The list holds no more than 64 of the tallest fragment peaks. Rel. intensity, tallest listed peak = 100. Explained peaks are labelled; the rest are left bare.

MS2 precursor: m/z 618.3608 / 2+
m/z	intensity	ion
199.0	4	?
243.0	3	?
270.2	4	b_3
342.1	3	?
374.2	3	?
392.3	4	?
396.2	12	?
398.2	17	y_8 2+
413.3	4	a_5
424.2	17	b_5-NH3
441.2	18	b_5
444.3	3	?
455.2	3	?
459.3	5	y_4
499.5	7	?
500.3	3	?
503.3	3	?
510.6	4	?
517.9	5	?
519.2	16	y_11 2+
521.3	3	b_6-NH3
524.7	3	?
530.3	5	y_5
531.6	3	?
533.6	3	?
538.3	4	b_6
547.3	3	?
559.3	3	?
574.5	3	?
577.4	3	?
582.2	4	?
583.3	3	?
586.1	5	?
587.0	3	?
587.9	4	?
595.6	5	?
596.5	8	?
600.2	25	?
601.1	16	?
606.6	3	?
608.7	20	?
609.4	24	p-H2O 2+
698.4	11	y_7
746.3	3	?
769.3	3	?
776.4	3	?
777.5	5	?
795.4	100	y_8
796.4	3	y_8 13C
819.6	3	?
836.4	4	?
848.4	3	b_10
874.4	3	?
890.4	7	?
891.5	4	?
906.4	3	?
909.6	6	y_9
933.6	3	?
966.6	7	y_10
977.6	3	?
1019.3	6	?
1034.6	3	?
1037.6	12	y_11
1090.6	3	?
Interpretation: VVAGNPPAAAQIK
Assignment confidence: 0.99
Intensity explained: 53%; Bond coverage: 8 of 12; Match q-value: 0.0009; Order not shown by the fragments: P7-A8, Q11-K13

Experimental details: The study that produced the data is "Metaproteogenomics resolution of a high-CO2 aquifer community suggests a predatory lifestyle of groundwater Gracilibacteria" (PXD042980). Conditions of this sample: organism: groundwater microbial community; material: filtered groundwater biomass; setting: high-CO2 cold-water geyser groundwater; extract: SDS protein extract, in-gel tryptic digest. Protein digestion was performed with trypsin. Note that the data were acquired on LTQ Orbitrap Elite with CID fragmentation. MS2 resolution: low (0.5 m/z tolerance).